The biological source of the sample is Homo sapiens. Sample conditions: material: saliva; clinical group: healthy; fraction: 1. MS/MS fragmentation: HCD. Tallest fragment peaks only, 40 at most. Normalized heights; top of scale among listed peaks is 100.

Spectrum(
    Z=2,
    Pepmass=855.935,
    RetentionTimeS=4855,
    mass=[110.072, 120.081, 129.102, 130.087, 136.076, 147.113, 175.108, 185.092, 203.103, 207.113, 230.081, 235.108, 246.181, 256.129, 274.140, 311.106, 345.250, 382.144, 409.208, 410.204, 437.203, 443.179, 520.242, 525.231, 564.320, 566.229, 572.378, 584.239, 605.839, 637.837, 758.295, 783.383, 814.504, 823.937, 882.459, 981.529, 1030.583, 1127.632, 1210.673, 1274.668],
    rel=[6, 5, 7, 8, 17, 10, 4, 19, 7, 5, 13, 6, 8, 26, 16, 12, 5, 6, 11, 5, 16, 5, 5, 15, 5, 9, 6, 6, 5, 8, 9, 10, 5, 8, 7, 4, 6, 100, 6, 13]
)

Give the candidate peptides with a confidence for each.
TTAYM[Oxidation]PSEEINLVVK (0.99)

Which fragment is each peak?
129.102 (y1-H2O), 130.087 (y1-NH3), 136.076 (imm Y), 147.113 (y1), 175.108 (a2), 185.092 (b2-H2O), 203.103 (b2), 207.113 (internal AY-CO), 235.108 (internal AY), 246.181 (y2), 256.129 (b3-H2O), 274.140 (b3), 311.106 (internal YM[Oxidation]), 345.250 (y3), 382.144 (internal AYM[Oxidation]), 409.208 (a4), 437.203 (b4), 443.179 (internal PSEE), 520.242 (b5-CH4SO), 564.320 (y10^2+), 566.229 (b5-H2O), 572.378 (y5), 584.239 (b5), 605.839 (y11-CH4SO^2+), 637.837 (y11^2+), 814.504 (y7), 823.937 (precursor-CH4SO^2+), 1030.583 (y9), 1127.632 (y10), 1210.673 (y11-CH4SO), 1274.668 (y11)

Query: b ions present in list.
b2, b3, b4 and b5.

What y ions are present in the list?
y1, y2, y3, y5, y7, y9, y10 and y11.